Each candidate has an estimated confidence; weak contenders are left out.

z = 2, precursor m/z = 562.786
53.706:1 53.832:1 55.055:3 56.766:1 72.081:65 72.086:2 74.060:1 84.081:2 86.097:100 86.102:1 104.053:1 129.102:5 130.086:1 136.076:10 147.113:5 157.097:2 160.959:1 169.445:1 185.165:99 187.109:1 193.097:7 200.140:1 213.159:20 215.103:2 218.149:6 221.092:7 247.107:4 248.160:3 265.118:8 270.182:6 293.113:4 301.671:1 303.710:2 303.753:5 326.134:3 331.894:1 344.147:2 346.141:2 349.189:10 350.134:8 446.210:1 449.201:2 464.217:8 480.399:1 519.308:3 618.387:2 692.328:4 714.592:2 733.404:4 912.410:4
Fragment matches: 147.113 -> y1 +K, 218.149 -> y2 +A, 349.189 -> y3 +M, 464.217 -> y4 +D, 692.328 -> y6 +EV, 912.410 -> y8 +GY, 213.159 -> b2 +LV, 270.182 -> b3 +G, 129.102 -> y1-18, 130.086 -> y1-17, 200.140 -> y2-18, 446.210 -> y4-18, 185.165 -> a2, 157.097 -> VG internal, 187.109 -> VD-28 internal, 193.097 -> GY-28 internal, 215.103 -> VD internal, 221.092 -> GY internal, 265.118 -> YE-28 internal, 293.113 -> YE internal, 326.134 -> EVD-18 internal, 344.147 -> EVD internal, 346.141 -> VDM internal, 350.134 -> GYE internal, 449.201 -> VGYE internal, 72.081 -> immonium V, 84.081 -> immonium K-17, 86.097 -> immonium L/I, 104.053 -> immonium M, 136.076 -> immonium Y
Best hit: LVGYEVDMAK (0.99)
Modifications: none; Monoisotopic mass: 1123.5583 Da; Backbone bonds with an ion: 7 of 9; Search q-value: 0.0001; Source protein: Amino acid ABC transporter substrate-binding protein (FTRO_0041350, A0A3F3H1B6); Organism: Fructobacillus tropaeoli; Order not fixed by the main ion series: L1-V2, E5-V6

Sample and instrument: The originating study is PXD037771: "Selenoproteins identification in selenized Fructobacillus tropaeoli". The sample is from Fructobacillus tropaeoli. The sample: strain: CRL 2034; material: cell-free extract; medium: MRSf; time: 24 h growth; extract: size-exclusion chromatography selenium peak fraction, trypsin digest. Proteins were proteolysed with trypsin. Instrument = Q Exactive HF; fragmentation = HCD.